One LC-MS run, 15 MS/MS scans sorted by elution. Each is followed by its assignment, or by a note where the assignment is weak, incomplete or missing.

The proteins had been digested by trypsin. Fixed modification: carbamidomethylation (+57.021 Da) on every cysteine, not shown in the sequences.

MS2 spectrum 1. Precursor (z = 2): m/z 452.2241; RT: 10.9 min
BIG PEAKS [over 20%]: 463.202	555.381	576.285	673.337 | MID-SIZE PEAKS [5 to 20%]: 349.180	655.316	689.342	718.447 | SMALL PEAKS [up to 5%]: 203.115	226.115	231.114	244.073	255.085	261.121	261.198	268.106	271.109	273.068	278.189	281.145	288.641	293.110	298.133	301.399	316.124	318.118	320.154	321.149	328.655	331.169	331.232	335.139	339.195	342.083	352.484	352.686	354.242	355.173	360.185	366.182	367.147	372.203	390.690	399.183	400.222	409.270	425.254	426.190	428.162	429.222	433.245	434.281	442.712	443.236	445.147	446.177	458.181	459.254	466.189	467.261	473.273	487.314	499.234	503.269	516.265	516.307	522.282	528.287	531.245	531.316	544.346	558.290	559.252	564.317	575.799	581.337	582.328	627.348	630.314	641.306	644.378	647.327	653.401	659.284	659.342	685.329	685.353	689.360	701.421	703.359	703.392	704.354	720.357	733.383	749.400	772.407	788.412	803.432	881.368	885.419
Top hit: MVPIQCR (low, 60%)
Peaks accounted for: 463.20 = y3, 576.29 = y4, 673.34 = y5, 772.41 = y6, 231.11 = b2, 318.12 = y2-NH3, 446.18 = y3-NH3, 328.66 = y5-NH3++

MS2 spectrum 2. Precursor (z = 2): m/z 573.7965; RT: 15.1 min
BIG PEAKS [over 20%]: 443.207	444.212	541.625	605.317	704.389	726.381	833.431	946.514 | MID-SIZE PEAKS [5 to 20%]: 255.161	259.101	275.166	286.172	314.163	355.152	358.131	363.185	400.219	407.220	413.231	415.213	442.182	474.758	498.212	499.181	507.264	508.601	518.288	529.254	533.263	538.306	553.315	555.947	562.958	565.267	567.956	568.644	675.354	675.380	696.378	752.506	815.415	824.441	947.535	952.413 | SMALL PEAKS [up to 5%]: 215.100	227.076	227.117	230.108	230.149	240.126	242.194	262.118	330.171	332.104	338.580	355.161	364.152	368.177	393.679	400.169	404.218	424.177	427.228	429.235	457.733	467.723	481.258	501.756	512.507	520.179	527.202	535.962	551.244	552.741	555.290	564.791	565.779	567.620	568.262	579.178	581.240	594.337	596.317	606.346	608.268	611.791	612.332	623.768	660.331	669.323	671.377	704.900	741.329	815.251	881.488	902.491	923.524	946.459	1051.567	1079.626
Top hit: AEIEVSGNVTK (high, 90%)
Mods: none
Formula: C48H83N13O19
Calculated monoisotopic mass: 1145.5928 Da
Precursor mass error: -12.5 ppm
Order not fixed by the main ion series: A1-E2, G7-K11
Peaks accounted for: 518.29 = y5, 605.32 = y6, 704.39 = y7, 833.43 = y8, 946.51 = y9, 314.16 = b3, 443.21 = b4, 230.15 = y2-H2O, 815.42 = y8-H2O, 286.17 = a3, 415.21 = a4, 564.79 = prec-H2O++, 259.10 = int(SGN)

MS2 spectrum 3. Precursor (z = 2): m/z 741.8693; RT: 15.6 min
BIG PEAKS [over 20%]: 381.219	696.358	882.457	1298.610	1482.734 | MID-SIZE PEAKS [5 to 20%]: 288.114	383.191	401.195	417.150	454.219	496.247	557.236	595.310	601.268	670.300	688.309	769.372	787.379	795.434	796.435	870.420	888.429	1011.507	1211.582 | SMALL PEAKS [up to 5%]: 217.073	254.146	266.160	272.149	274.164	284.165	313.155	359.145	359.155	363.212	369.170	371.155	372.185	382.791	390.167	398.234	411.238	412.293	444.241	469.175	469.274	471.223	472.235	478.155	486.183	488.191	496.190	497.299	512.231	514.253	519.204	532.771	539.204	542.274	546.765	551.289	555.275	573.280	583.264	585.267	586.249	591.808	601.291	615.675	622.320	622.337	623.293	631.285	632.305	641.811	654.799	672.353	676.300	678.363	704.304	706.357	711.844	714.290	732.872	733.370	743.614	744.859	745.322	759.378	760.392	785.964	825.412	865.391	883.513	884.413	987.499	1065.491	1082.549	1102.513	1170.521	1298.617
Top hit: not identified

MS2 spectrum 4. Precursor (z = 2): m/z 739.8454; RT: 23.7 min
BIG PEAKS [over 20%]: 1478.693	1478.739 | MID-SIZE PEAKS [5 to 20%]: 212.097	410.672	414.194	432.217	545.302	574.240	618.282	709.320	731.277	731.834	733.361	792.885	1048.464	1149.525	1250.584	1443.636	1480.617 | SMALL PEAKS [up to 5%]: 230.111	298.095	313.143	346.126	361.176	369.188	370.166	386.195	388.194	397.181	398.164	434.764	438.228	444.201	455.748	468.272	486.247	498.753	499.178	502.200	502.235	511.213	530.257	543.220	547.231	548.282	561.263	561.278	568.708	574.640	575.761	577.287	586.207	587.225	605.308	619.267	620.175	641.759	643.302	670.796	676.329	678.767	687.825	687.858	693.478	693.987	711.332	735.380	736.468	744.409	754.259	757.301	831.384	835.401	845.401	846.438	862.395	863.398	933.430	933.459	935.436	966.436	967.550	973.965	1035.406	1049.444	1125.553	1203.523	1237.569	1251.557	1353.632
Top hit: unassigned

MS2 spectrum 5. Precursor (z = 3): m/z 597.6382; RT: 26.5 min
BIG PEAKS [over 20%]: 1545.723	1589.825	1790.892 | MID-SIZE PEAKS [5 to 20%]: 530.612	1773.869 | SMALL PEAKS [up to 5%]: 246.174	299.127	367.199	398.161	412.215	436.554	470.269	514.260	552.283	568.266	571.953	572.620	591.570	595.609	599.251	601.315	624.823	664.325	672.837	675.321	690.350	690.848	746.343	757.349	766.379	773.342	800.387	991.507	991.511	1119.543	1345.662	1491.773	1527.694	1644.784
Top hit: SNPLMKEPFTREDVK (high, 90%)
Mods: none
Formula: C78H127N21O25S
Calculated monoisotopic mass: 1789.9033 Da
Precursor mass error: -5.9 ppm
Order not fixed by the main ion series: S1-N2, K6-E7, P8-D13
Peaks accounted for: 991.51 = y8, 624.82 = y10++, 690.35 = y11++, 1589.83 = y13, 530.61 = y13+++, 299.13 = b3, 412.22 = b4, 800.39 = b7, 1545.72 = b13, 1644.78 = b14, 1527.69 = b13-H2O, 1790.89 = prec, 746.34 = int(PFTRED), 690.85 = y11++ 13C

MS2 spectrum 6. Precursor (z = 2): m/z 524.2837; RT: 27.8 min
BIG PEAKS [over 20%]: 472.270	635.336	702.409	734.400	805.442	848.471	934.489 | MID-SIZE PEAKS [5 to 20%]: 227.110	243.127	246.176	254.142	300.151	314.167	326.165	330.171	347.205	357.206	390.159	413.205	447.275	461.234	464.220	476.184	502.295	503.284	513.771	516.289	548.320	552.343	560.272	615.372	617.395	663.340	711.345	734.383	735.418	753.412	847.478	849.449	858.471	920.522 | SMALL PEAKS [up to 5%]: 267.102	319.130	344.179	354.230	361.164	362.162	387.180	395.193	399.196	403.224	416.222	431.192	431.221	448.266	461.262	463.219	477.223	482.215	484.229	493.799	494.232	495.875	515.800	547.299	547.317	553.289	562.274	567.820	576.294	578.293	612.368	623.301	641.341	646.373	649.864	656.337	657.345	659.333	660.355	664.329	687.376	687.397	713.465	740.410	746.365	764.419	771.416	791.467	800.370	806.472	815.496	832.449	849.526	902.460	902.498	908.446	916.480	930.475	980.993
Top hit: LEAVYPEVK (high, 95%)
Mods: none
Formula: C49H78N10O15
Calculated monoisotopic mass: 1046.5648 Da
Precursor mass error: -11.4 ppm
Order not fixed by the main ion series: P6-E7, V8-K9
Peaks accounted for: 246.18 = y2, 472.27 = y4, 635.34 = y5, 734.40 = y6, 805.44 = y7, 403.22 = y7++, 934.49 = y8, 243.13 = b2, 314.17 = b3, 576.29 = b5, 357.21 = y3-H2O, 916.48 = y8-H2O, 300.15 = int(EAV), 326.17 = int(PEV), 390.16 = int(YPE), 431.22 = int(AVYP)

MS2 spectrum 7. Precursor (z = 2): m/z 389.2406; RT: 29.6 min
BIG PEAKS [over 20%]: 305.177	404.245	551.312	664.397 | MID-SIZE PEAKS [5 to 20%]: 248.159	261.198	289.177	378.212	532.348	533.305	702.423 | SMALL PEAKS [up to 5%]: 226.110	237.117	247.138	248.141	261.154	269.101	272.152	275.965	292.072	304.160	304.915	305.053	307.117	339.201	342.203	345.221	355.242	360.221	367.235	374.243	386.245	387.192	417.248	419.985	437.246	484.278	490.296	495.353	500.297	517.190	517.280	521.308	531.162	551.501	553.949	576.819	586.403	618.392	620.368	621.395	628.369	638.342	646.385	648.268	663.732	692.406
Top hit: ILFVGTK (high, 85%)
Mods: none
Formula: C38H64N8O9
Calculated monoisotopic mass: 776.4796 Da
Precursor mass error: -16.7 ppm
Protein match: Small ribosomal subunit protein uS2 (rpsB, P0A7V2)
Protein's organism: Escherichia coli
Order not fixed by the main ion series: T6-K7
Peaks accounted for: 248.16 = y2, 305.18 = y3, 404.25 = y4, 551.31 = y5, 664.40 = y6, 374.24 = b3, 533.31 = y5-H2O, 646.39 = y6-H2O, 304.16 = int(FVG), 360.22 = int(LFV), 417.25 = int(LFVG)

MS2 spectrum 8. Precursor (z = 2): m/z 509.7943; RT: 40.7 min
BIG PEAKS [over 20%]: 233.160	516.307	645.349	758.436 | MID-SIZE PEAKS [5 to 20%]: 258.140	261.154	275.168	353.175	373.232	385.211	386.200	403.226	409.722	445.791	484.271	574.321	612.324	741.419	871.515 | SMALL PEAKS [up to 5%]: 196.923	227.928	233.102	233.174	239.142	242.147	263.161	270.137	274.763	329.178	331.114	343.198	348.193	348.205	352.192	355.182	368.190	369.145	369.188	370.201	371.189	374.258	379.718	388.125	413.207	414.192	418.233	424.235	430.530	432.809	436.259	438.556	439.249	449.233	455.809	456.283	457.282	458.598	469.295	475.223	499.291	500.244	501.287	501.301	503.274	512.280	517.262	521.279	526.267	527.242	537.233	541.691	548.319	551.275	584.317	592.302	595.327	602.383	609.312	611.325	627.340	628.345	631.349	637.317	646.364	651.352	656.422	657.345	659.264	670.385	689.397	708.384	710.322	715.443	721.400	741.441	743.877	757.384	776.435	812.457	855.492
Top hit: FILEIQQK (very high, 98%)
Mods: none
Formula: C48H79N11O13
Calculated monoisotopic mass: 1017.5859 Da
Precursor mass error: -11.6 ppm
Order not fixed by the main ion series: Q7-K8
Peaks accounted for: 275.17 = y2, 403.23 = y3, 516.31 = y4, 645.35 = y5, 758.44 = y6, 379.72 = y6++, 871.52 = y7, 436.26 = y7++, 261.15 = b2, 503.27 = b4, 258.14 = y2-NH3, 386.20 = y3-NH3, 627.34 = y5-H2O, 233.16 = a2, 501.29 = prec-NH3++, 242.15 = int(IQ), 353.18 = int(EIQ-H2O), 371.19 = int(EIQ), 469.30 = int(ILEI), 484.27 = int(LEIQ)

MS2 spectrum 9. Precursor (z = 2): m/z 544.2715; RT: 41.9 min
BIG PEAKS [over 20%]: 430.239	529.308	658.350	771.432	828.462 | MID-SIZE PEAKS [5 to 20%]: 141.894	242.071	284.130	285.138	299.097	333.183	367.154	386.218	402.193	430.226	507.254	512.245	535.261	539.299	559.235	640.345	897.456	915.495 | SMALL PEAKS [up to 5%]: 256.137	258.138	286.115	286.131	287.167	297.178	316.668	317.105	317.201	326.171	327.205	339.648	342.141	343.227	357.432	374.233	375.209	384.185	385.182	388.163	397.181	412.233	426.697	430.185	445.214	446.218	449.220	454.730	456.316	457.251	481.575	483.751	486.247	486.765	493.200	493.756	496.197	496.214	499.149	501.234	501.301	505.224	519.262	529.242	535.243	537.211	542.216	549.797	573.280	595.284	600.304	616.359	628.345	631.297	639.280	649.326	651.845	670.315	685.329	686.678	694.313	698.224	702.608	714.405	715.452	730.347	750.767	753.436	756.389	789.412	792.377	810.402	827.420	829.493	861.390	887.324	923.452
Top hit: no reliable match

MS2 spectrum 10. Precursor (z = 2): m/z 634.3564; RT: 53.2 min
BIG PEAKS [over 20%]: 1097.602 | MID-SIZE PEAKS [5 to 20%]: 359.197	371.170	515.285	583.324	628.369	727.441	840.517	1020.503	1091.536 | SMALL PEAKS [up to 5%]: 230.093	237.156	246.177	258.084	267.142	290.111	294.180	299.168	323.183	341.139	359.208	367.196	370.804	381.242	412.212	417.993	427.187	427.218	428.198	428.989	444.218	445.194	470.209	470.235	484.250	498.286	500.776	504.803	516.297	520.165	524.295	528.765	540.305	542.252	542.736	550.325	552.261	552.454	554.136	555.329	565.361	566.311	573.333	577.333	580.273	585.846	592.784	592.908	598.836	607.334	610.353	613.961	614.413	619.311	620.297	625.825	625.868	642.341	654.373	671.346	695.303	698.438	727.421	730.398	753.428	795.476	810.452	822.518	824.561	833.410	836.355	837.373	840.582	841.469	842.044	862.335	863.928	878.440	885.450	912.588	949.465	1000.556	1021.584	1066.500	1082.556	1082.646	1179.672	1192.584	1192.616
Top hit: no reliable match

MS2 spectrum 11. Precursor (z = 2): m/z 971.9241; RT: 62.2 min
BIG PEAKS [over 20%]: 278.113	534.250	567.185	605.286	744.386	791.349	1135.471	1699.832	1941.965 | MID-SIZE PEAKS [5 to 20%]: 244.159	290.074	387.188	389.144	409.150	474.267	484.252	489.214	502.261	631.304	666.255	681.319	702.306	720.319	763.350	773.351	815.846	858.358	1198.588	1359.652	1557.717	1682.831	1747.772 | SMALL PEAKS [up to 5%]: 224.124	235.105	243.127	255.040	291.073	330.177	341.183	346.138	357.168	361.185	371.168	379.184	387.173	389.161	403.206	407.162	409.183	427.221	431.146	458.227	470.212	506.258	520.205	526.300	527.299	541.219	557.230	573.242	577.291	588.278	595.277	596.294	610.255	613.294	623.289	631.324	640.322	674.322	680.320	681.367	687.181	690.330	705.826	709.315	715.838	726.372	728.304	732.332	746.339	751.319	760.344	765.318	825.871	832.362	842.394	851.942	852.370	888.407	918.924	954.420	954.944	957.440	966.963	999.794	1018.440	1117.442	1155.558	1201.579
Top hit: unknown

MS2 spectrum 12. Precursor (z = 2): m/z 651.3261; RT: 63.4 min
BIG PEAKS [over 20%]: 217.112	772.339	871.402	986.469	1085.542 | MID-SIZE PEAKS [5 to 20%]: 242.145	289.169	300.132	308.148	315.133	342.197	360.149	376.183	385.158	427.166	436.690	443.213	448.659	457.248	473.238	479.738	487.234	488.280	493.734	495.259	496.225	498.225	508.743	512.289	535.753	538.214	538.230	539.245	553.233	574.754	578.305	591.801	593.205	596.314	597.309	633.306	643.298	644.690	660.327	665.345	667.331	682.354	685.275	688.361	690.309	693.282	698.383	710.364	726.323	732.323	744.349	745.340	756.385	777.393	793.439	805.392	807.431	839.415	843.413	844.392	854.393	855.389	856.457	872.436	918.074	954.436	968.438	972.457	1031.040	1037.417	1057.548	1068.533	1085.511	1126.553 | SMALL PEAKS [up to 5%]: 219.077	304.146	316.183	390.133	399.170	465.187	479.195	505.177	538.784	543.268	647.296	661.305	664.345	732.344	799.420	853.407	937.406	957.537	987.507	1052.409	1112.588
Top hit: unassigned

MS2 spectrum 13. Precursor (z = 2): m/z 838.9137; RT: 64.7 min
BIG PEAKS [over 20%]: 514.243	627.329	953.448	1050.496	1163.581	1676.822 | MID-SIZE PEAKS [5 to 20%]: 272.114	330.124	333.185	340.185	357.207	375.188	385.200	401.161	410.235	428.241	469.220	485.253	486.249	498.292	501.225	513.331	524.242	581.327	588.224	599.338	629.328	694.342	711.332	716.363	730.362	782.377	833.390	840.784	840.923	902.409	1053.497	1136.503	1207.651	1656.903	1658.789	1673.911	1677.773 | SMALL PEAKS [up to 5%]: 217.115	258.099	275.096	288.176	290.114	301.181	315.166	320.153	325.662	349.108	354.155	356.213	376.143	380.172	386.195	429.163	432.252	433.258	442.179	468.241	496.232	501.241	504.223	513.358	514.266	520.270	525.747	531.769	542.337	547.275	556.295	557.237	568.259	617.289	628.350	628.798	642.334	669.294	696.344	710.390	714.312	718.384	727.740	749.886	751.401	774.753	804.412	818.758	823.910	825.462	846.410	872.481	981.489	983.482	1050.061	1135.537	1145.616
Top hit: unassigned

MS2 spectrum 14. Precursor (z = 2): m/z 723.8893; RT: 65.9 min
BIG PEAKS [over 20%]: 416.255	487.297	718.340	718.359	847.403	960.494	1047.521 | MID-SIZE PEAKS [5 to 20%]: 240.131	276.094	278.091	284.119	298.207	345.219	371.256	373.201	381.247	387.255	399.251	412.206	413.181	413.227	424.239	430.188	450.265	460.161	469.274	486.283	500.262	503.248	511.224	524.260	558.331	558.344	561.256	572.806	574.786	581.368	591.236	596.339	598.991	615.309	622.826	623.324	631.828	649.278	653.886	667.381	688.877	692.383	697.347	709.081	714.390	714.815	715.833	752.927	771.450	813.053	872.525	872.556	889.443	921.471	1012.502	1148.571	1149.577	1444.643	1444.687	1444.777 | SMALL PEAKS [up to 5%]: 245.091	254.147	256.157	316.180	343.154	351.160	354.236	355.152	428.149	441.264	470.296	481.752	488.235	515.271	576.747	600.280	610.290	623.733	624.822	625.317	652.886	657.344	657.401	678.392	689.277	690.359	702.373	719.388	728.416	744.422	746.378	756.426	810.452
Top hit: not identified

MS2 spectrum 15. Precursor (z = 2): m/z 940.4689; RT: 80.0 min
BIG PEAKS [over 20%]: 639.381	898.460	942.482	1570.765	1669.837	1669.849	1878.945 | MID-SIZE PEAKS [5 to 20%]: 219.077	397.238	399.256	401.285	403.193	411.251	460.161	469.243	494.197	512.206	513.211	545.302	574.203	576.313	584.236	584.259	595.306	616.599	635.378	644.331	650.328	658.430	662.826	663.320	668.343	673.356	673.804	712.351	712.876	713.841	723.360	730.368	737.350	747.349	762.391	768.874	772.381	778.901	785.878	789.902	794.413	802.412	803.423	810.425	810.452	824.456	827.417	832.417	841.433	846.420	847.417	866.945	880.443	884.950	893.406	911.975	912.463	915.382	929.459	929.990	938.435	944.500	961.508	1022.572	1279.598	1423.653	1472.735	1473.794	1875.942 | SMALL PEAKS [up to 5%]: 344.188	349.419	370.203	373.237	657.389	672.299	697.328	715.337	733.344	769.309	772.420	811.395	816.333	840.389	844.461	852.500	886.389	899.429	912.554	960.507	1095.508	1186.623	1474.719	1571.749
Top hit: unassigned